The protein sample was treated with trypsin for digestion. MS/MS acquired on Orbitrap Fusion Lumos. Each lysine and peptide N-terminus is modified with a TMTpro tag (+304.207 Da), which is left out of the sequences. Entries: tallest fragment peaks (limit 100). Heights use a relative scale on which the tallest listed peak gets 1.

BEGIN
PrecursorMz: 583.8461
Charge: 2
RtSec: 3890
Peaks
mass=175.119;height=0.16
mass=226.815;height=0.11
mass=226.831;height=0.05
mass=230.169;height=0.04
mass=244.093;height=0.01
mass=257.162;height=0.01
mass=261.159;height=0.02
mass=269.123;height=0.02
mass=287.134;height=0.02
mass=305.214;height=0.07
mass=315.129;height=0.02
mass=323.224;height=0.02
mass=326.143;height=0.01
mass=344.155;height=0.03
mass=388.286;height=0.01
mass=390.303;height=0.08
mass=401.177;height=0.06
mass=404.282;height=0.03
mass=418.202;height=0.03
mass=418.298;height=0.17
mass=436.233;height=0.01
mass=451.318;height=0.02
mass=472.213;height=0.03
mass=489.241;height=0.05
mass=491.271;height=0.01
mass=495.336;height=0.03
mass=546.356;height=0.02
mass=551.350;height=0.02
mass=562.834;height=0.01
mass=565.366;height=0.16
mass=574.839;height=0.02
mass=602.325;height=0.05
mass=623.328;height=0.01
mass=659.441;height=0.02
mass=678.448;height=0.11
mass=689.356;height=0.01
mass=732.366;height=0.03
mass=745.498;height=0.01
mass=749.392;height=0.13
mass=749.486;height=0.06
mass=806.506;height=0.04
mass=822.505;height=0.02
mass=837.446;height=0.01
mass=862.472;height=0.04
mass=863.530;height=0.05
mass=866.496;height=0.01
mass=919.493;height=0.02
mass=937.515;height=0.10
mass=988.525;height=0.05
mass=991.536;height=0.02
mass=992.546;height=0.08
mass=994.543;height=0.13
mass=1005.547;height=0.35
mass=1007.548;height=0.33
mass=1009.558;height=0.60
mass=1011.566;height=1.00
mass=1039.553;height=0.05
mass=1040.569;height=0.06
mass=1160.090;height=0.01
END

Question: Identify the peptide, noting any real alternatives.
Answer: IFLAGGER (confidence 0.99)

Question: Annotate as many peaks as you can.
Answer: 175.119: y1, 418.202: y4, 489.241: y5, 602.325: y6, 749.392: y7, 418.298: b1, 565.366: b2, 678.448: b3, 749.486: b4, 806.506: b5, 863.530: b6, 287.134: y2-NH3, 344.155: y3-NH3, 401.177: y4-NH3, 472.213: y5-NH3, 732.366: y7-NH3, 390.303: a1, 574.839: p-H2O++, 244.093: int(GGE), 315.129: int(AGGE), 305.214: whole tag

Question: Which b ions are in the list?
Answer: b1, b2, b3, b4, b5 and b6.

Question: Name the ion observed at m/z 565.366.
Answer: The ion b2 gives the peak at m/z 565.366; it corresponds to the first 2 residues (IF), charge 1+.